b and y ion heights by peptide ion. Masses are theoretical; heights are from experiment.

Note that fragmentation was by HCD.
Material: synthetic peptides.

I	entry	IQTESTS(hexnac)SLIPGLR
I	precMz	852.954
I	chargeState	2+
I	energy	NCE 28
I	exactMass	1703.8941
- 442.277	999 y4
- 242.150	360 b2
- 1463.759	190 y12
- 555.361	170 y5
- 668.445	100 y6
- 343.198	90 b3
- 755.477	80 y7
- 1233.668	60 y10
- 175.119	50 y1
- 472.240	50 b4
- 1045.589	50 y8
- 1362.711	40 y11
- 1146.636	20 y9

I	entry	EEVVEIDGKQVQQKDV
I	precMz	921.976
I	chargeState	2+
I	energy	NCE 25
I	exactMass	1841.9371
- 863.436	999 b15 2+
- 358.161	559 b3
- 1029.569	440 y9
- 1144.596	416 y10
- 361.208	321 y3
- 743.399	321 y13 2+
- 259.092	309 b2
- 457.229	309 b4
- 1257.680	297 y11
- 586.272	274 b5
- 792.933	274 y14 2+
- 1386.722	262 y12
- 1226.626	250 b11
- 489.267	226 y4
- 617.325	226 y5
- 1354.685	190 b12
- 693.865	178 y12 2+
- 814.383	178 b7
- 699.356	131 b6
- 844.452	131 y7
- 1127.558	131 b10
- 1485.791	119 y13
- 716.394	107 y6
- 805.923	107 b14 2+
- 1482.743	107 b13
- 999.499	59 b9
- 857.455	48 y15 2+
- 629.344	36 y11 2+
- 972.547	36 y8

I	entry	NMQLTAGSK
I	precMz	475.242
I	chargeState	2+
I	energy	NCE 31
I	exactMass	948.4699
- 576.335	999 y6
- 704.394	879 y7
- 463.251	689 y5
- 362.203	390 y4
- 291.166	340 y3
- 246.091	250 b2
- 374.149	230 b3
- 147.113	170 y1
- 234.145	130 y2
- 835.434	110 y8
- 418.221	60 y8 2+
- 352.701	10 y7 2+
- 487.233	10 b4

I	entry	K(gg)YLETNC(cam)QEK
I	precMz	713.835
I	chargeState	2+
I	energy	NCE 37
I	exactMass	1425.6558
- 1021.462	999 y8
- 908.378	470 y7
- 779.335	400 y6
- 564.245	290 y4
- 1184.525	290 y9
- 519.293	200 b3
- 678.288	200 y5
- 406.208	180 b2
- 147.113	150 y1
- 404.214	120 y3

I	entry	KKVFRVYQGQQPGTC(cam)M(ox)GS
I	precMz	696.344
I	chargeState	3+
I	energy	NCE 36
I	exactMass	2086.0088
- 681.886	999 b11 2+
- 129.102	669 b2 2+
- 617.856	500 b10 2+
- 725.259	330 y7
- 310.107	240 y3
- 106.050	150 y1
- 163.071	150 y2
- 470.137	130 y4
- 257.197	120 b2
- 553.827	120 b9 2+
- 525.316	110 b8 2+
- 758.923	110 b13 2+
- 1234.705	110 b10
- 809.447	90 b14 2+
- 356.266	60 b3
- 921.567	60 b7
- 889.462	50 b15 2+
- 1049.625	50 b8
- 1362.764	40 b11
- 461.287	30 b7 2+
- 659.435	30 b5
- 758.504	30 b6
- 571.185	20 y5
- 730.412	20 b12 2+
- 962.980	20 b16 2+
- 330.221	10 b5 2+
- 503.334	10 b4

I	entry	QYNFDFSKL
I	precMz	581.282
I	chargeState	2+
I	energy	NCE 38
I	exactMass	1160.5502
- 260.197	999 y2
- 347.229	594 y3
- 494.297	486 y4
- 609.324	378 y5
- 132.102	189 y1
- 756.393	162 y6
- 870.436	162 y7
- 292.129	135 b2
- 406.172	108 b3
- 515.735	81 b8 2+
- 553.241	27 b4
- 1033.499	27 y8

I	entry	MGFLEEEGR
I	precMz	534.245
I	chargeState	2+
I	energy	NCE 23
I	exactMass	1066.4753
- 619.268	999 y5
- 732.352	799 y6
- 336.138	699 b3
- 936.442	679 y8
- 490.226	420 y4
- 440.214	400 y7 2+
- 879.421	300 y7
- 189.069	250 b2
- 449.222	190 b4
- 232.140	100 y2
- 361.183	100 y3
- 578.264	90 b5
- 468.725	50 y8 2+
- 366.680	20 y6 2+
- 707.307	20 b6

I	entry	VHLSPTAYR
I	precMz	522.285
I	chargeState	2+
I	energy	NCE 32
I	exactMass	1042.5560
- 807.436	999 y7
- 237.135	709 b2
- 694.352	669 y6
- 472.751	450 y8 2+
- 607.320	260 y5
- 350.219	230 b3
- 175.119	50 y1
- 338.182	30 y2
- 437.251	30 b4
- 944.495	20 y8

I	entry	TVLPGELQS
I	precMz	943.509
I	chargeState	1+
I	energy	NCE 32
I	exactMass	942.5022
- 630.309	999 y6
- 743.393	180 y7
- 201.123	120 b2
- 597.324	80 b6
- 234.108	70 y2
- 710.408	40 b7
- 314.207	30 b3
- 347.193	30 y3

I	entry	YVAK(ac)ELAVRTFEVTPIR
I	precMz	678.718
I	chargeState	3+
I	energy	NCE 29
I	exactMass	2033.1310
- 886.507	999 y15 2+
- 765.936	300 y13 2+
- 850.988	200 y14 2+
- 263.139	160 b2
- 701.414	160 y12 2+
- 644.872	100 y11 2+
- 936.041	80 y16 2+
- 609.354	50 y10 2+
- 559.819	40 y9 2+
- 585.372	40 y5
- 334.176	30 b3
- 175.119	20 y1
- 504.282	20 b4
- 714.414	20 y6
- 486.303	10 y4
- 817.445	10 b7